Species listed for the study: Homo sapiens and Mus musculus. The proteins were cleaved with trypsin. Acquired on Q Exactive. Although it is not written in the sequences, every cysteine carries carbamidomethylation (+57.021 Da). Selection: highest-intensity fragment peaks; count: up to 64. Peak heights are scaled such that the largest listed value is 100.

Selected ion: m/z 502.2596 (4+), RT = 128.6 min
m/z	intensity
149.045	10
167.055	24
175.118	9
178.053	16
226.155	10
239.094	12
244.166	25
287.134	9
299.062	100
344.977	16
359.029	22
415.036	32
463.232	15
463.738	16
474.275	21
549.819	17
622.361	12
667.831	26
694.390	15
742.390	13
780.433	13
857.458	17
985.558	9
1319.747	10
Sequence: SAGACTAAAFLKEFVTHPK (0.90)
Modifications: only the fixed ones; Precursor error: +0.1 ppm; Share of listed intensity explained: 25%; Bond coverage: 7 of 18; Protein match: Cytosol aminopeptidase (LAP3, P28838); Position in protein: 458-476
Fragment matches:
149.045	10	?
167.055	24	?
175.118	9	?
178.053	16	?
226.155	10	y2-H2O
239.094	12	?
244.166	25	y2
287.134	9	b4
299.062	100	?
344.977	16	?
359.029	22	?
415.036	32	?
463.232	15	?
463.738	16	?
474.275	21	?
549.819	17	y9²⁺
622.361	12	?
667.831	26	?
694.390	15	y12²⁺
742.390	13	?
780.433	13	y14²⁺
857.458	17	y7
985.558	9	y8
1319.747	10	?